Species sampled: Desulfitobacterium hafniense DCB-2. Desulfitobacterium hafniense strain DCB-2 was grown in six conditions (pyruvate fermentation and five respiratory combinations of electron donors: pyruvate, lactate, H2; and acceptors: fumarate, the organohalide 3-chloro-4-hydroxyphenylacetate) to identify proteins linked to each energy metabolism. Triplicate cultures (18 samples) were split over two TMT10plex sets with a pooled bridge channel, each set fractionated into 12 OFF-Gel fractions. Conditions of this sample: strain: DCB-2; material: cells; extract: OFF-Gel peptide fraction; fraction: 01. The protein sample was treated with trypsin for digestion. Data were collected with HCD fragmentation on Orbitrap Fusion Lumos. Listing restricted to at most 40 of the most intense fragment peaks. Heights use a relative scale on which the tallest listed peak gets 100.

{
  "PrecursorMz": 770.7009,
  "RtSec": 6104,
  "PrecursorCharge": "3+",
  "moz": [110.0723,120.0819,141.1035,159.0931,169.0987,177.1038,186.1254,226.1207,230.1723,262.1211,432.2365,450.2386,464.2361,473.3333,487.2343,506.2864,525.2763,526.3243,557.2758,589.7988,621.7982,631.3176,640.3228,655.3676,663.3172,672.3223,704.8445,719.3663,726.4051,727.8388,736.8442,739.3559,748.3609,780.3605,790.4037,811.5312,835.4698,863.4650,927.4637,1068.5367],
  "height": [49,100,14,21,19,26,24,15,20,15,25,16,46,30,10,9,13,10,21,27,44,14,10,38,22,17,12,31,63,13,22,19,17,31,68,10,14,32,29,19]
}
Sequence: (tmt)-M(ox)AAAEAHWETESPAGFNVF (confidence 90%)
Monoisotopic mass: 2309.0626 Da | Bonds covered: 8 of 18 | Source protein: Cytochrome bd ubiquinol oxidase subunit I (Dhaf_1310, B8G248) | Organism: Desulfitobacterium hafniense | Peptide ends: one end was not made by the enzyme | Stretches of unproven order: M1-E5, P13-F19
Peak identities: imm(F) 120.08, b6 790.40, b6-CH4SO 726.41, imm(H) 110.07, b7++ 464.24, b9++ 621.80, b5-CH4SO 655.37, b7-CH4SO 863.47, b5 719.37, b12++ 780.36, b7 927.46, b11++ 736.84, b10-H2O++ 663.32, imm(W) 159.09, b8++ 557.28, tag ion 230.17, internal-PA 169.10, b10++ 672.32, internal-PAG 226.12, internal-FN 262.12, internal-PA-CO 141.10, b11-H2O++ 727.84, internal-PAGFN 487.23, b4-CH4SO 526.32